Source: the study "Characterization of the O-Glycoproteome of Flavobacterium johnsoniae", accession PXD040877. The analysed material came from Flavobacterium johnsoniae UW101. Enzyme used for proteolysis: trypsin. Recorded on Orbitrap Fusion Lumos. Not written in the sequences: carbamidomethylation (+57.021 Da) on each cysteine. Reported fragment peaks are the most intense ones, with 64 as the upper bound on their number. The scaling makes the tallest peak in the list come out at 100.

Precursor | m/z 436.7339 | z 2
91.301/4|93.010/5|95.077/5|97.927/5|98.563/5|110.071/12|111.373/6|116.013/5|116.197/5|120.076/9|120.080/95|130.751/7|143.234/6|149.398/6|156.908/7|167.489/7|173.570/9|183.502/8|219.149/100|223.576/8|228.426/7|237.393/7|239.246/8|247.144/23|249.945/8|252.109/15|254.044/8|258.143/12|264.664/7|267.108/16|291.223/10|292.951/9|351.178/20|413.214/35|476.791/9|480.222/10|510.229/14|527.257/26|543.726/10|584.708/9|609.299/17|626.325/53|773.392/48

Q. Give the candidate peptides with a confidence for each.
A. VFVNHEK, 95%

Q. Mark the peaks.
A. imm. H (110.071), imm. F (120.080), a2 (219.149), b2 (247.144), internal NH (252.109), y2-18 (258.143), internal HE (267.108), internal VNH (351.178), y3 (413.214), internal VNHE (480.222), y4-17 (510.229), y4 (527.257), y5-17 (609.299), y5 (626.325), y6 (773.392)

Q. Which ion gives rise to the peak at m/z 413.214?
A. For m/z 413.214, the assignment is y3: the last 3 residues (HEK), charge 1+.